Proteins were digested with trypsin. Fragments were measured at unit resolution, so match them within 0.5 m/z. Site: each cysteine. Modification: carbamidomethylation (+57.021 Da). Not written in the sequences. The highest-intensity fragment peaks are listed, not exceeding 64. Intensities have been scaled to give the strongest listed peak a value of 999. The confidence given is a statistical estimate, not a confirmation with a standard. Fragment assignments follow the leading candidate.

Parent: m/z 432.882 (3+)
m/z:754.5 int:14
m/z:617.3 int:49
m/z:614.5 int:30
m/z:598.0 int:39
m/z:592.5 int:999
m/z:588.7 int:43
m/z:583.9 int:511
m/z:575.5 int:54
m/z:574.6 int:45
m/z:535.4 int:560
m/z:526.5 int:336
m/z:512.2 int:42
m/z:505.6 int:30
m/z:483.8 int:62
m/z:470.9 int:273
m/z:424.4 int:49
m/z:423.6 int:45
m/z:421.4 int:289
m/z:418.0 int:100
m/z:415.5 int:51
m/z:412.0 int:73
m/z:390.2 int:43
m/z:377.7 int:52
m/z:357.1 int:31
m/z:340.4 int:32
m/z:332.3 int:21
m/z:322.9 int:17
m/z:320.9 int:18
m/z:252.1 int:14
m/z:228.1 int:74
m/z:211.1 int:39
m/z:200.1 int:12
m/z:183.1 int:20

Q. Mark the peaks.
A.
  390.2 y3+
  617.3 y5+
  754.5 y6+
  377.7 y6++
  470.9 y7++
  535.4 y8++
  592.5 y9++
  228.1 b2+
  357.1 b3+
  211.1 b2-NH3+

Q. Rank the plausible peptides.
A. LNEWHNINEK (0.99)

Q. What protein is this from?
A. CamS sex pheromone cAM373 (camS, A0A0H3KHJ9), residues 274 to 283.

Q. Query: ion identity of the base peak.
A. Ion y9++ is the peak at m/z 592.5: the last 9 residues (NEWHNINEK), charge 2+.